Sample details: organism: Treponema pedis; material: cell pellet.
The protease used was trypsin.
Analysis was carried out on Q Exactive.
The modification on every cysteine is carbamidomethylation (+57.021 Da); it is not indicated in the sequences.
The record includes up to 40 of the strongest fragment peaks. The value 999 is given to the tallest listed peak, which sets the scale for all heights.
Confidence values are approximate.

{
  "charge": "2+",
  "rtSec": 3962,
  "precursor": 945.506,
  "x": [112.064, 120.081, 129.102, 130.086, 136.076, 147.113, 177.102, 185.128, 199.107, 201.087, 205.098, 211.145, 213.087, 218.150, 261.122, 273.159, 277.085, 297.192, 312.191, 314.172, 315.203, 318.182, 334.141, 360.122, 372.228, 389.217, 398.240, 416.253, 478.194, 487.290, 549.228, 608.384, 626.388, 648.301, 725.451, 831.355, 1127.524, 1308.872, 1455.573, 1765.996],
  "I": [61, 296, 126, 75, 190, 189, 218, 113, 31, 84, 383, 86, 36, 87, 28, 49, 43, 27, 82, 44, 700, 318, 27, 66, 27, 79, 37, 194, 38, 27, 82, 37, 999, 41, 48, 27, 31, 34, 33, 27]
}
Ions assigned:
mz,ion
120.081,imm(F)
129.102,y1-H2O+
130.086,y1-NH3+
147.113,y1+
177.102,a2+
185.128,internal-LA
199.107,internal-TP
201.087,internal-AE
205.098,b2+
211.145,internal-PL
218.150,y2+
297.192,y3-H2O+
312.191,internal-PLT
314.172,internal-LAE
315.203,y3+
318.182,b3+
389.217,b4+
398.240,y4-H2O+
416.253,y4+
478.194,internal-DTNF
608.384,y6-H2O+
626.388,y6+
725.451,y7+
Possible sequences:
  GFLAEVDTNFAVPLTPAK - confident
Modified residues: none
Share of listed intensity explained: 84%
Bond coverage: 9 of 17
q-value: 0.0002
From protein: Uncharacterized protein (TPE_1098, S6A8C6)
Location: 128-145
Neutral mass: 1888.997 Da
Order not fixed by the main ion series: G1-F2, E5-A11, P13-L14